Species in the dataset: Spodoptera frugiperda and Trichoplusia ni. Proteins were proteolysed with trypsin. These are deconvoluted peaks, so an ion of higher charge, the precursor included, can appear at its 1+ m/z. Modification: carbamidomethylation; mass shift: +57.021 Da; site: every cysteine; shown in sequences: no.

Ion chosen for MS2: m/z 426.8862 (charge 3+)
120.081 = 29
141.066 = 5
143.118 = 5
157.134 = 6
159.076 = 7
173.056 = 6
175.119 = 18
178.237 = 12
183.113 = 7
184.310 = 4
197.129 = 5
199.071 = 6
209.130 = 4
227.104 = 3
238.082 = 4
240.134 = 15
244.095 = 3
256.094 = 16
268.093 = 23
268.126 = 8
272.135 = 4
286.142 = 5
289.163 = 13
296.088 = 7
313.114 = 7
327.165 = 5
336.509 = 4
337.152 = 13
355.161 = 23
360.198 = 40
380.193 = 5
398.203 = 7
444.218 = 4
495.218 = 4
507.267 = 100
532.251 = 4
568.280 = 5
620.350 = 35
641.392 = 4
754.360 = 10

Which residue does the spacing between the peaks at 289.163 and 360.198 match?
A gap of 71.035 fits alanine (A), residue mass 71.037.

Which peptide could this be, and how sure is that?
DGLSASQIFANR
Reliability: very high

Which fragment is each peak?
175.119 y1; 289.163 y2; 360.198 y3; 507.267 y4; 620.350 y5; 173.056 b2; 286.142 b3; 272.135 y2-NH3; 268.126 b3-H2O; 355.161 b4-H2O; 141.066 internal-SA-H2O; 159.076 internal-SA; 120.081 imm F

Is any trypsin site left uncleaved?
None present.